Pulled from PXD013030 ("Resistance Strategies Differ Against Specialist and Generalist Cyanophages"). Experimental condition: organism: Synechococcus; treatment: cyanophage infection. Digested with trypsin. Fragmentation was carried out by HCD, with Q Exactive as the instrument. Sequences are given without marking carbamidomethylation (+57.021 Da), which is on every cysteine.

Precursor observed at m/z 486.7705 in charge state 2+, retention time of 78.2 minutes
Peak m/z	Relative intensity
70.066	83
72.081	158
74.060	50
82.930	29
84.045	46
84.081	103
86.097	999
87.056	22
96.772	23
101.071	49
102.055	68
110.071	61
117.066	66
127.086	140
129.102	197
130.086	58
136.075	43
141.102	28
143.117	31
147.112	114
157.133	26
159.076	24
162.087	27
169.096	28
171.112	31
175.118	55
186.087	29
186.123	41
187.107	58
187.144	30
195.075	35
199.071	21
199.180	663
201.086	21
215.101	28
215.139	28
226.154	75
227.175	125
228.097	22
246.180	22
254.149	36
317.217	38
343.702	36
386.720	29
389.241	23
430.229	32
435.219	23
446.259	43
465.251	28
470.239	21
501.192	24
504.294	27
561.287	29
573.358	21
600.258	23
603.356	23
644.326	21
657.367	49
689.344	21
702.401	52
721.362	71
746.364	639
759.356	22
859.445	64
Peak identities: 147.112 y1 +K; 246.180 y2 +V; 317.217 y3 +A; 446.259 y4 +E; 561.287 y5 +D; 689.344 y6 +Q; 746.364 y7 +G; 859.445 y8 +I; 430.229 y8++; 227.175 b2 +LI; 129.102 y1-H2O; 130.086 y1-NH3; 199.180 a2; 143.117 IG-CO internal; 171.112 IG internal; 186.087 GQ internal; 201.086 EA internal; 72.081 imm(V); 84.045 imm(E-H2O); 84.081 imm(K-NH3); 86.097 imm(L/I); 101.071 imm(Q); 102.055 imm(E)
Putative IDs:
- LIGQDEAVK 99%
PTMs: none
Elemental formula: C42H73N11O15
Calculated monoisotopic mass: 971.5288 Da
Mass error: -2.4 ppm
Intensity explained: 70%
Observed mass: 971.526 Da